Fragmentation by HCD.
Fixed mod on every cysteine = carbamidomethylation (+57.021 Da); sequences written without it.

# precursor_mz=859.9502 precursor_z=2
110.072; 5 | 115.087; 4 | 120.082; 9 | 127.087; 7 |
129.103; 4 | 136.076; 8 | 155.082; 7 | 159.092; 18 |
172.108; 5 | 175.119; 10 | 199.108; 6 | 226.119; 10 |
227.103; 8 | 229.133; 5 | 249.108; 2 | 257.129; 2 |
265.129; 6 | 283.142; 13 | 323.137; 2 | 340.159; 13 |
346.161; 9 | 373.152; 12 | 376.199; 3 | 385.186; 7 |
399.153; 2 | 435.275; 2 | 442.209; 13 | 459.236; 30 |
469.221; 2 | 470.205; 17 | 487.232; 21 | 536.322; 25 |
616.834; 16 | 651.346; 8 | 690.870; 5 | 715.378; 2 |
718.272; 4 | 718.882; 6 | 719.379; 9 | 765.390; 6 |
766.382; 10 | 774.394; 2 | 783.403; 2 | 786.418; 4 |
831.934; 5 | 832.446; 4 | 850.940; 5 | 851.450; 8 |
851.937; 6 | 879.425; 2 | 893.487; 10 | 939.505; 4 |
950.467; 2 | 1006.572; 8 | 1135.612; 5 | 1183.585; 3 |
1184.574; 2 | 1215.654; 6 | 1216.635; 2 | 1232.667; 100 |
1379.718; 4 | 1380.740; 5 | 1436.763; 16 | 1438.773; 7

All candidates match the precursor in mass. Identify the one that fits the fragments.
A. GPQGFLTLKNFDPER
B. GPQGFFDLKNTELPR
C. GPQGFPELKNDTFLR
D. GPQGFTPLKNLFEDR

(C)

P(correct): 0.99
Marked peaks:
immonium F: 120.082
a2: 127.087
b2: 155.082
y1: 175.119
PE-CO internal: 199.108
PQ internal: 226.119
PE internal: 227.103
b3-H2O: 265.129
b3: 283.142
b4-NH3: 323.137
b4: 340.159
y3: 435.275
a5: 459.236
b5-H2O: 469.221
b5-NH3: 470.205
b5: 487.232
y4: 536.322
y10²⁺: 616.834
y5: 651.346
y12²⁺: 718.882
y12²⁺ isotope: 719.379
y6: 765.390
y13-NH3²⁺: 774.394
precursor-H2O²⁺: 850.940
y7: 893.487
y8: 1006.572
y9: 1135.612
b11: 1183.585
y10-NH3: 1215.654
y10: 1232.667
y12: 1436.763